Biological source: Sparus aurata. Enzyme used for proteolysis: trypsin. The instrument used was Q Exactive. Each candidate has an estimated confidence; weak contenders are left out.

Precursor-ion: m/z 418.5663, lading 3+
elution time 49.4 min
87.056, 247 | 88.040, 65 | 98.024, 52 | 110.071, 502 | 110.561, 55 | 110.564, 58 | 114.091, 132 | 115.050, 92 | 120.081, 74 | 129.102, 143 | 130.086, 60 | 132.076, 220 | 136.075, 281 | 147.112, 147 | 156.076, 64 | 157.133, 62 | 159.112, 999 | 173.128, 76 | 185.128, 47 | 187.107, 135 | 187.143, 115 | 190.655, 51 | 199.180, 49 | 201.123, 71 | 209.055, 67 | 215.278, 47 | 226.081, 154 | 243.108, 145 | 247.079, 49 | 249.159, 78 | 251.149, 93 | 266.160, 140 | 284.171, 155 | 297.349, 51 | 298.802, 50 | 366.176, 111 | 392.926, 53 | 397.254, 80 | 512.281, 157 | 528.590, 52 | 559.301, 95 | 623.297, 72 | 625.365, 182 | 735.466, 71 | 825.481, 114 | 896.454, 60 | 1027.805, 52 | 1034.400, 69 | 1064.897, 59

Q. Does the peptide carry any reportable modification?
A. No, there is none to report.

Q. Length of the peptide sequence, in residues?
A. Peptide length = 11 residues.

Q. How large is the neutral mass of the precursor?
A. From (m/z − 1.00728) × 3 we get 1252.677 Da.

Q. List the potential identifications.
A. SVNQSLLDLHK (very high)

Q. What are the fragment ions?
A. 159.11 = a2 | 110.07 = immonium H | 87.06 = immonium N | 625.37 = y5 | 512.28 = y4 | 284.17 = y2 | 147.11 = y1 | 243.11 = int. NQ | 129.10 = y1-H2O | 266.16 = y2-H2O | 187.11 = b2 | 825.48 = y7 | 366.18 = int. DLH | 251.15 = int. LH | 397.25 = y3 | 173.13 = int. SL-CO | 201.12 = int. SL | 88.04 = immonium D | 130.09 = y1-NH3

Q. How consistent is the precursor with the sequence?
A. A theoretical m/z of 418.5665 puts the error at -0.4 ppm.